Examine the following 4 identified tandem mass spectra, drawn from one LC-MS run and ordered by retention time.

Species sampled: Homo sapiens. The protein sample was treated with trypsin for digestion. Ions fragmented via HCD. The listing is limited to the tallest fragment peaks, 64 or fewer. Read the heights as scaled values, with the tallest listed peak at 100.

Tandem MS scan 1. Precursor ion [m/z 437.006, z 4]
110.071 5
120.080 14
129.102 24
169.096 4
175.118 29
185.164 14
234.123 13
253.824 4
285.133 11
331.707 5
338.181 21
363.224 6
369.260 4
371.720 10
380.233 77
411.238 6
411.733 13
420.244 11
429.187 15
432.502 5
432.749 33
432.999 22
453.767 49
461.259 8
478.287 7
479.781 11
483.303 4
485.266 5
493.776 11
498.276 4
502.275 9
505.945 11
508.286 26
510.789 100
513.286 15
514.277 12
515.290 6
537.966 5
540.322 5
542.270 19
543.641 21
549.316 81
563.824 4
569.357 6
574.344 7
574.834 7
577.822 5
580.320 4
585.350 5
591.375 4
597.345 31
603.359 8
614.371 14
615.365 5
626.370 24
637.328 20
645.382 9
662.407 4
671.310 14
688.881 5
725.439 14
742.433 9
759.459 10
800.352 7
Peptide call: VLRNGGKNFPAIFRR - very high, 99%
PTMs: none; Theoretical neutral mass: 1744.0009 Da; Neutral mass: 1743.995 Da; Order taken from the database: L2-R3, F13-R14
Ions assigned:
Imm-F: 120.08
internal-PA: 169.10
y1: 175.12
a2: 185.16
y6 3+: 253.82
y5 2+: 331.71
b7 2+: 363.22
b3: 369.26
y6-NH3 2+: 371.72
y6 2+: 380.23
b8-H2O 2+: 411.24
b8-NH3 2+: 411.73
b8 2+: 420.24
precursor-H2O 4+: 432.50
precursor-NH3 4+: 432.75
precursor-NH3 4+ M+1: 433.00
y7 2+: 453.77
y3-NH3: 461.26
y3: 478.29
b4: 483.30
b9-NH3 2+: 485.27
b9 2+: 493.78
y8-NH3 2+: 502.28
y8 2+: 510.79
b5: 540.32
y14 3+: 549.32
y4-NH3: 574.34
y9 2+: 574.83
b11 2+: 577.82
b6-NH3: 580.32
internal-PAIFR: 585.35
y4: 591.38
b6: 597.35
y5-NH3: 645.38
y5: 662.41
y12 2+: 688.88
b7: 725.44
y6-NH3: 742.43
y6: 759.46

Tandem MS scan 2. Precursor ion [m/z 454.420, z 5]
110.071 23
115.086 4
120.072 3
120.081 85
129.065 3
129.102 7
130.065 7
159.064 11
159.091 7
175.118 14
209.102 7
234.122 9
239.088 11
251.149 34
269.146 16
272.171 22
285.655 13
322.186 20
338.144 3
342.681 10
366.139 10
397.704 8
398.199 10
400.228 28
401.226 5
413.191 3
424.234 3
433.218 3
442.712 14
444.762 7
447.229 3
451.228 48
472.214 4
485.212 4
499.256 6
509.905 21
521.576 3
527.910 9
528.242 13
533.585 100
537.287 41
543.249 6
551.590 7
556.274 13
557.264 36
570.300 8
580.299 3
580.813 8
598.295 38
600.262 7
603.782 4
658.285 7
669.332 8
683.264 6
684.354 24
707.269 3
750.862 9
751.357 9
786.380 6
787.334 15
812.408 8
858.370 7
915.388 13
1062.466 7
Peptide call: LHAEFAAERDWEQFHQPR with an M+1 precursor - high, 90%
PTMs: none; Theoretical neutral mass: 2266.0668 Da; Neutral mass: 2267.064 Da (M+1 peak); Order taken from the database: L1-H2, E8-E12
Ions assigned:
Imm-H: 110.07
Imm-F: 120.08
Imm-W: 159.09
y1: 175.12
internal-HA: 209.10
b2: 251.15
y4 2+: 269.15
y2: 272.17
b3: 322.19
internal-HAE: 338.14
y5 2+: 342.68
y6-NH3 2+: 398.20
y3: 400.23
internal-QFH: 413.19
b4-H2O: 433.22
b4: 451.23
internal-AERD: 472.21
internal-HAEF: 485.21
y11 3+: 509.91
y12 3+: 533.59
y4: 537.29
y13 3+: 557.26
a5: 570.30
b5: 598.30
b6: 669.33
y5: 684.35
y6: 812.41

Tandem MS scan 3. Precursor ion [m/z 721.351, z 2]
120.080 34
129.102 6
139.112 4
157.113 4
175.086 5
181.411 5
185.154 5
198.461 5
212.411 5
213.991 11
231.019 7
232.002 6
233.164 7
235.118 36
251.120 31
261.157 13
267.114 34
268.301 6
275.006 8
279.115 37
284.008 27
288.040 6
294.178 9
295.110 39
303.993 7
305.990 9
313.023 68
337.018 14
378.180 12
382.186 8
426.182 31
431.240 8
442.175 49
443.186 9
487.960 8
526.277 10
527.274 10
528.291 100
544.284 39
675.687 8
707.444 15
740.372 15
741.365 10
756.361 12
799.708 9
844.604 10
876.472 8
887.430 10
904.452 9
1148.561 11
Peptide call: M(ox)FFLFPDPHFK - very high, 99%
PTMs: oxidation on M1; Theoretical neutral mass: 1440.6900 Da; Neutral mass: 1440.687 Da; Order taken from the database: M1-F2, P6-D7, F10-K11
Ions assigned:
Imm-F: 120.08
y1-H2O: 129.10
a2: 267.11
y2: 294.18
b2: 295.11
b3-CH4SO: 378.18
internal-PHF: 382.19
y3: 431.24
b3: 442.18
y4: 528.29
y6: 740.37
y7: 887.43

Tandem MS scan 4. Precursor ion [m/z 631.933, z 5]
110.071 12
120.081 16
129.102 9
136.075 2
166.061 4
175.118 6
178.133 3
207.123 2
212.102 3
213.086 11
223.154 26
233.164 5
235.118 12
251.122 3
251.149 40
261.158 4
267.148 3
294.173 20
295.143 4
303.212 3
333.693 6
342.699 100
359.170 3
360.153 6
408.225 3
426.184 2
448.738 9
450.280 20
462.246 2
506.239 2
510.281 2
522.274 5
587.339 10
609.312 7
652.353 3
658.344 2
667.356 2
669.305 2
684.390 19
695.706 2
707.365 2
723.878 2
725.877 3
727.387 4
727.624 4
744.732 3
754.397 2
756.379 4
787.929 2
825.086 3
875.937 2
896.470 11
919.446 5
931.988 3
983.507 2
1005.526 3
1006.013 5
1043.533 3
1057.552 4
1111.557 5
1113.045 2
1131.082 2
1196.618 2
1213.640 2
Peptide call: HLPNFFYKGQLTKMFFLFPDPHFKR - very high, 99%
PTMs: none; Theoretical neutral mass: 3154.6368 Da; Neutral mass: 3154.629 Da; Order taken from the database: H1-L2, P3-N4, K8-T12, F16-L17, P19-D20
Ions assigned:
Imm-H: 110.07
Imm-F: 120.08
Imm-Y: 136.08
y1: 175.12
internal-PH-CO: 207.12
internal-PN: 212.10
internal-PD: 213.09
a2: 223.15
internal-FL-CO: 233.16
internal-PH: 235.12
b2: 251.15
internal-FL: 261.16
internal-FF-CO: 267.15
y4 2+: 294.17
internal-FF: 295.14
y2: 303.21
y5 2+: 342.70
internal-PNF: 359.17
internal-FPD: 360.15
internal-FFL: 408.23
internal-MFF: 426.18
y7 2+: 448.74
y3: 450.28
b4: 462.25
internal-PNFF: 506.24
internal-PHFK: 510.28
y8 2+: 522.27
y4: 587.34
b5: 609.31
y10 2+: 652.35
internal-PNFFY: 669.31
y5: 684.39
b12 2+: 723.88
y11 2+: 725.88
b6: 756.38
b13 2+: 787.93
y7: 896.47
b7: 919.45
y8: 1043.53